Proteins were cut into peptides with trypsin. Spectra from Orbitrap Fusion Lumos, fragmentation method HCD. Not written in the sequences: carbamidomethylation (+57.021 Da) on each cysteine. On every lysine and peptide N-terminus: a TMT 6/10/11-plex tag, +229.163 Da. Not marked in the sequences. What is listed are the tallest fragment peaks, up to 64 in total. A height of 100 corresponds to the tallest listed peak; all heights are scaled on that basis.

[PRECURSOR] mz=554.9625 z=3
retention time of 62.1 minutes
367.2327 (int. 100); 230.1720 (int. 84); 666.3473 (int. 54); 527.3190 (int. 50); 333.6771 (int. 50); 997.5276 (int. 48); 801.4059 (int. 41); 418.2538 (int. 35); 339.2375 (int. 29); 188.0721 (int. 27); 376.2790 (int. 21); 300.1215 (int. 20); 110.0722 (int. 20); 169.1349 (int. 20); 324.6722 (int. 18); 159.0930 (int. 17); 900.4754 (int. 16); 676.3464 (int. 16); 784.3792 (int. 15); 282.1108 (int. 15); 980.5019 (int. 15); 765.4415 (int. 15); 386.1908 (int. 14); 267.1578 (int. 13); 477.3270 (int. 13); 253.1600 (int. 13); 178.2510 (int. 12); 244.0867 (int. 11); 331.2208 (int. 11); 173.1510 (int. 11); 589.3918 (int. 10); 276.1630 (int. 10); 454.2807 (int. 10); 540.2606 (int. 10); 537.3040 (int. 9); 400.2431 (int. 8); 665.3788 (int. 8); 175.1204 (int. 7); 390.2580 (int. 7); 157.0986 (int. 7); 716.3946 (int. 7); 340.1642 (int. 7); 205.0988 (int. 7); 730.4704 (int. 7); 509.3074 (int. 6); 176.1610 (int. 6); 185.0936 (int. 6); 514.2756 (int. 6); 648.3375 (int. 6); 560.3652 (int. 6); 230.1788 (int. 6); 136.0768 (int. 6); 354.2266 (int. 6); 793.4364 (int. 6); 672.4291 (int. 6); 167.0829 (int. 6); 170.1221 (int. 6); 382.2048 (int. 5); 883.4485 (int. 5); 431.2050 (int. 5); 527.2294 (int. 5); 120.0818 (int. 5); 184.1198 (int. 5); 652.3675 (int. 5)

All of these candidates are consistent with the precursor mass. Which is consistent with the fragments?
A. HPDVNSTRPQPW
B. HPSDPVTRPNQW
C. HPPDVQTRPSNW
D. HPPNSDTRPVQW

Best fit: B

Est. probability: 0.99
Peak assignments: 110.07 [immonium H]; 157.10 [internal-PS-CO]; 159.09 [immonium W]; 167.08 [internal-PS-H2O]; 184.12 [b1 2+]; 185.09 [internal-PS]; 205.10 [y1]; 230.17 [cleaved tag]; 267.16 [b3-H2O 2+]; 276.16 [b3 2+]; 282.11 [internal-PSD-H2O]; 300.12 [internal-PSD]; 324.67 [b4-H2O 2+]; 333.68 [b4 2+]; 339.24 [a1]; 340.16 [internal-PNQ]; 367.23 [b1]; 382.20 [b5 2+]; 454.28 [internal-PVTR]; 527.23 [y4-NH3]; 648.34 [b4-H2O]; 665.38 [internal-PVTRPN]; 666.35 [b4]; 784.38 [y6-NH3]; 801.41 [y6]; 883.45 [y7-NH3]; 900.48 [y7]; 980.50 [y8-NH3]; 997.53 [y8]